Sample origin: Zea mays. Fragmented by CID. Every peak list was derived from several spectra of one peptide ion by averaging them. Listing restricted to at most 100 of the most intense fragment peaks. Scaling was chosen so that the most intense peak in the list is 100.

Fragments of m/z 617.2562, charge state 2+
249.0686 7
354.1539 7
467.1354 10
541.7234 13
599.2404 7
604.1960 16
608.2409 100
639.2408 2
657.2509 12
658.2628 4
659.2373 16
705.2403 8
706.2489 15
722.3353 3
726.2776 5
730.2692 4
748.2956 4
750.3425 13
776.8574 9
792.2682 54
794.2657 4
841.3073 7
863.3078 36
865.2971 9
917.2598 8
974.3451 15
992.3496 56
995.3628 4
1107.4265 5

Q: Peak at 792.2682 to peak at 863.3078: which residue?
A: The residue mass of alanine (A) is 71.0371, which matches the gap of 71.0396.

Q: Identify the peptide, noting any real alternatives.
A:
  QIEASTHMSDD (confidence 99%)

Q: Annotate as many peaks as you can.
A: {"249.0686": "y_2", "467.1354": "y_4", "604.1960": "y_5", "705.2403": "y_6", "792.2682": "y_7", "863.3078": "y_8", "992.3496": "y_9", "974.3451": "y_9-H2O", "541.7234": "b_10-H2O 2+", "608.2409": "p-H2O 2+"}